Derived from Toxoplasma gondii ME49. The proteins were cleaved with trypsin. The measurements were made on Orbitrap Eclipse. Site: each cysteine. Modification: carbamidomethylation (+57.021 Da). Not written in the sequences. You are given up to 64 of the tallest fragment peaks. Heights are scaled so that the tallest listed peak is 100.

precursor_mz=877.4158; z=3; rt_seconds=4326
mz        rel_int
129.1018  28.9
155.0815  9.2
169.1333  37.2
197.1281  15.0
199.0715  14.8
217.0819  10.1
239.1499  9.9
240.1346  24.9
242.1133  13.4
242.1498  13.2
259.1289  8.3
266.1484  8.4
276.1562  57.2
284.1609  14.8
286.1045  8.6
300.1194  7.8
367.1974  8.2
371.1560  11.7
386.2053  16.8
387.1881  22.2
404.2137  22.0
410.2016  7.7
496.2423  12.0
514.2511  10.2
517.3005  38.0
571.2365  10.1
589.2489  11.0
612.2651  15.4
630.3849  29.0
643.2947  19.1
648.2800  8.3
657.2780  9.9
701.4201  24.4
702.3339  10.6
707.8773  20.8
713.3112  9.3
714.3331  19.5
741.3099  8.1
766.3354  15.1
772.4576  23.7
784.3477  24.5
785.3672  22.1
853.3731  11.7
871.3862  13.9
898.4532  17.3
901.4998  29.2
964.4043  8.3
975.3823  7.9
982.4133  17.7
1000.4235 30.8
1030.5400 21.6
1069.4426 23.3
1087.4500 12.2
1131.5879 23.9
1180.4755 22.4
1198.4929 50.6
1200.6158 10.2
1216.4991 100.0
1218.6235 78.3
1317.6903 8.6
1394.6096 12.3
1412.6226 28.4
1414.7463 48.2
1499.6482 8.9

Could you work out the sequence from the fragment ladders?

The precursor ion (m/z 877.4158, charge 3+) has a neutral mass of 2629.226 Da.

Here is the y series, read from the C-terminus and starting from water plus a proton (19.018):
y2 276.1562: +257.1384 = a gap consistent with E + K, or R + T
y3 404.2137: +128.0575 = Q
y4 517.3005: +113.0868 = L/I
y5 630.3849: +113.0844 = L/I
y6 701.4201: +71.0352 = A
y7 772.4576: +71.0375 = A
y8 901.4998: +129.0422 = E
y9 1030.5400: +129.0402 = E
y10 1131.5879: +101.0479 = T
y11 1218.6235: +87.0356 = S
y12 1317.6903: +99.0668 = V
y13 1414.7463: +97.0560 = P
End of the y ladder to MH+: 1215.49 = a stretch of undetermined residues

b series, read from the N-terminus, starting from a proton (1.007):
b2 155.0815: +154.0742 = a gap consistent with G + P
b3 242.1133: +87.0318 = S
b5 410.2016: +168.0883 = a gap consistent with A + P
b7 612.2651: +202.0635 = a gap consistent with A + M, or D + S
b8 713.3112: +101.0461 = T
b9 784.3477: +71.0365 = A
b10 871.3862: +87.0385 = S
b11 1000.4235: +129.0373 = E
b12 1087.4500: +87.0265 = S
b13 1216.4991: +129.0491 = E
b15 1412.6226: +196.1235 = a gap consistent with P + V
b16 1499.6482: +87.0256 = S

Together the steps give [154.0742 Da]S[168.0883 Da][202.0635 Da]TASESEPVSTEEAALLQ[257.1384 Da], with each open stretch written as its mass. L = Leu or Ile.

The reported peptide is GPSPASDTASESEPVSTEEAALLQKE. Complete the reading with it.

GP accounts for the 154.0742 gap (calc. 154.074).
PA accounts for the 168.0883 gap (calc. 168.090).
SD accounts for the 202.0635 gap (calc. 202.059).
KE accounts for the 257.1384 gap (calc. 257.138).
The whole peptide comes to 2629.224 Da, against 2629.226 measured.

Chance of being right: 90%
Next best: PGSPASDTASESEPVSTEEAALLQKE (5%)
Explained peaks, taking the likeliest candidate:
276.1562	y2
404.2137	y3
517.3005	y4
630.3849	y5
701.4201	y6
772.4576	y7
901.4998	y8
1030.5400	y9
1131.5879	y10
1218.6235	y11
1317.6903	y12
1414.7463	y13
707.8773	y13++
155.0815	b2
242.1133	b3
410.2016	b5
612.2651	b7
713.3112	b8
784.3477	b9
871.3862	b10
1000.4235	b11
1087.4500	b12
1216.4991	b13
1412.6226	b15
1499.6482	b16
259.1289	y2-NH3
386.2053	y3-H2O
387.1881	y3-NH3
1200.6158	y11-H2O
766.3354	b9-H2O
853.3731	b10-H2O
982.4133	b11-H2O
1069.4426	b12-H2O
1198.4929	b13-H2O
1394.6096	b15-H2O
169.1333	internal-PV-CO
197.1281	internal-PV
199.0715	internal-DT-H2O
217.0819	internal-DT
242.1498	internal-LQ
266.1484	internal-PVS-H2O
284.1609	internal-PVS
371.1560	internal-PASD
514.2511	internal-PVSTE
643.2947	internal-PVSTEE